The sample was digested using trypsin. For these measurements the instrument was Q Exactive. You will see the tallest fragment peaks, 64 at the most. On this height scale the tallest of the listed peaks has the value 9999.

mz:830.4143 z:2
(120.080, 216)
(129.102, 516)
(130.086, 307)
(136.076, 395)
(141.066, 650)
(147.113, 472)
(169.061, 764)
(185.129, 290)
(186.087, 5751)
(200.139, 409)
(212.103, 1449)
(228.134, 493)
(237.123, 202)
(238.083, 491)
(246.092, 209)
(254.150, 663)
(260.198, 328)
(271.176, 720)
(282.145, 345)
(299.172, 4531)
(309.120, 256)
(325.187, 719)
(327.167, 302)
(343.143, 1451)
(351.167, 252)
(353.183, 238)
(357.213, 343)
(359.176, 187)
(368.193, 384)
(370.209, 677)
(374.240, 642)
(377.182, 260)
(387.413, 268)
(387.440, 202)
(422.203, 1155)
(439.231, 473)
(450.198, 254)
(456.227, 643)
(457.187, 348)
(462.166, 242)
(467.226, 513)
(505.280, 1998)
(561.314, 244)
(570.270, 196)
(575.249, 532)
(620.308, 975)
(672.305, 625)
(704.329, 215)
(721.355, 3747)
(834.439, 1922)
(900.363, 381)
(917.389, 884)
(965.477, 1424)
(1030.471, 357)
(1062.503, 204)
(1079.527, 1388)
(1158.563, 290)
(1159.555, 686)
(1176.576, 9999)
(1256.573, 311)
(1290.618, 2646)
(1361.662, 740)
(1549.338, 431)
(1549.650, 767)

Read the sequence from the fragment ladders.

The precursor m/z of 830.4143 at charge 2+ translates to a neutral mass of 1658.814 Da.

For the y series, read from the C-terminus and start from water plus a proton (19.018):
y1 147.113: +128.095 = K
y2 260.198: +113.085 = L/I
y3 374.240: +114.042 = N
y4 505.280: +131.040 = M
y5 620.308: +115.028 = D
y6 721.355: +101.047 = T
y7 834.439: +113.084 = L/I
y8 965.477: +131.038 = M
y9 1079.527: +114.050 = N
y10 1176.576: +97.049 = P
y11 1290.618: +114.042 = N
y12 1361.662: +71.044 = A
Beyond the last y ion, up to the whole peptide (MH+): 298.16 = a gap of unknown composition

Here is the b series, read from the N-terminus and starting from a proton (1.007):
b2 186.087: +185.080 = possibly A + N, or G + Q
b3 299.172: +113.085 = L/I
b4 370.209: +71.037 = A

Reading, N- to C-terminus: <gap 185.080>LANPNMLTDMNLK (unresolved stretches are given as masses). L = Leu or Ile.

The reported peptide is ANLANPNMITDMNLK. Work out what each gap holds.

Gap 185.080 -> AN (185.080)
Total: 1658.812 Da calculated, 1658.814 Da from the precursor.

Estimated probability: 99%
Peak labels: y1-H2O 129.102, y1-NH3 130.086, y1 147.113, b2-NH3 169.061, internal-LA 185.129, b2 186.087, internal-NL-CO 200.139, internal-NP 212.103, internal-NL 228.134, internal-NM 246.092, y2 260.198, a3 271.176, b3-NH3 282.145, b3 299.172, internal-PNM 343.143, b4-NH3 353.183, y3-NH3 357.213, internal-NMI 359.176, b4 370.209, y3 374.240, internal-PNMI 456.227, internal-NPNM 457.187, internal-TDMN 462.166, b5-NH3 467.226, y4 505.280, y5 620.308, internal-PNMITD 672.305, y6-NH3 704.329, y6 721.355, y7 834.439, y8 965.477, y9-NH3 1062.503, y9 1079.527, y10-H2O 1158.563, y10-NH3 1159.555, y10 1176.576, y11 1290.618, y12 1361.662